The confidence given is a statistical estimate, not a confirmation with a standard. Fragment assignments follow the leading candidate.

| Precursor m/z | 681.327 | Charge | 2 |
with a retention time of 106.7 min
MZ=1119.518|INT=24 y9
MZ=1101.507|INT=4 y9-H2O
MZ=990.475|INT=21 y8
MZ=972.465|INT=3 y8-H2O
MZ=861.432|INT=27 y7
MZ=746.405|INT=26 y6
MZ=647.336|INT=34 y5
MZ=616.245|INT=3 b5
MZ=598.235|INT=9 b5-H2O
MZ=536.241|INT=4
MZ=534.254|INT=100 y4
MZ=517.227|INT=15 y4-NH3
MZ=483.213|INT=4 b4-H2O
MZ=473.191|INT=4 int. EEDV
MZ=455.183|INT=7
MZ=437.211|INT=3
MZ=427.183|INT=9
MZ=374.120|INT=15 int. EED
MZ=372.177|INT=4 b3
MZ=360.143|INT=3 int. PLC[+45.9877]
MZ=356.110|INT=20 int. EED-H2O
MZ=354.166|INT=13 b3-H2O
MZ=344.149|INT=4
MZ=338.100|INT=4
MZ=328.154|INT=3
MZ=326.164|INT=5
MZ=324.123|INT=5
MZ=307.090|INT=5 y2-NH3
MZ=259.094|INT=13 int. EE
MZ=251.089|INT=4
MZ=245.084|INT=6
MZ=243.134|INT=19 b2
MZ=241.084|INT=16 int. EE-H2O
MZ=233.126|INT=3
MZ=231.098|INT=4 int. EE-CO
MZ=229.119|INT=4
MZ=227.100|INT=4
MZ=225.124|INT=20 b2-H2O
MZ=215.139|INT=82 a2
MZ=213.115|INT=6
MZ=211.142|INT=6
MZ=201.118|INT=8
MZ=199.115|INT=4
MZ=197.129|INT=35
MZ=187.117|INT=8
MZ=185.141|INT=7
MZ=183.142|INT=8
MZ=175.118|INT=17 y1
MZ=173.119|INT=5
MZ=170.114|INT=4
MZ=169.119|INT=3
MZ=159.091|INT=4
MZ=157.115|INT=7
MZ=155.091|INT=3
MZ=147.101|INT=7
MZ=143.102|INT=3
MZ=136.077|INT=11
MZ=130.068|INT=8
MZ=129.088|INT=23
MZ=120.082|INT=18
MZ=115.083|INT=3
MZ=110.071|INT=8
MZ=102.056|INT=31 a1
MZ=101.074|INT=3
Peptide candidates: {"EIEEDVIPLC[+45.9877]R": 0.99}
Mods: methylthio (MMTS) blocking on C10 | Theoretical neutral mass: 1360.6367 Da | Matched intensity: 68% | Bond coverage: 7 of 10 | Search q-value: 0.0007 | Precursor neutral mass: 1360.639 Da | Order not fixed by the main ion series: E1-I2, P8-C10

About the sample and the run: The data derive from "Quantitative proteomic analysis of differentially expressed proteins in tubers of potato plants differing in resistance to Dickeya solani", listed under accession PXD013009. Organism of origin: Solanum tuberosum. The peptides come from proteins digested with trypsin. The spectra were recorded on Q Exactive.